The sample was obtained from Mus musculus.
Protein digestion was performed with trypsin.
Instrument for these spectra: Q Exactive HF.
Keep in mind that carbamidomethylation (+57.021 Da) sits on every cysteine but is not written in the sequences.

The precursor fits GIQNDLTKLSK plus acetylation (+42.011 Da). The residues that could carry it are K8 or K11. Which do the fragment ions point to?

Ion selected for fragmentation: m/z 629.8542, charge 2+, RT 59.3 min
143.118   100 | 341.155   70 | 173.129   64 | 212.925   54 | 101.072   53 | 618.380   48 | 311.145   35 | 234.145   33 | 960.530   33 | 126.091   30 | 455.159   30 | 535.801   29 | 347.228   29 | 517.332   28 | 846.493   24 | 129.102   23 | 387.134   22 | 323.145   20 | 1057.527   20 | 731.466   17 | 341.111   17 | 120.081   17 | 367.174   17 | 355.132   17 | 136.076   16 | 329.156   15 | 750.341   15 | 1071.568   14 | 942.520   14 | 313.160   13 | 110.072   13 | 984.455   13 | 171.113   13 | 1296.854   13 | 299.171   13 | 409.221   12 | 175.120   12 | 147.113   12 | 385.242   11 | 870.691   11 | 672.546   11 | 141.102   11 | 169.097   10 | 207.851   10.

The assignment to K8 agrees with y1 at 147.113, y2 at 234.145 and y3 at 347.228, while the assignment to K11 does not. The modification sits at K8, so the peptide is GIQNDLTK[Acetyl]LSK.

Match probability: 0.99
Identified fragments:
101.072,imm Q
126.091,imm K(ac)-NH3
129.102,y1-H2O
143.118,a2
147.113,y1
171.113,b2
234.145,y2
299.171,b3
347.228,y3
385.242,int(LTK[Acetyl])
517.332,y4
535.801,y9-H2O²⁺
618.380,y5
731.466,y6
846.493,y7
942.520,y8-H2O
960.530,y8
1071.568,y9-NH3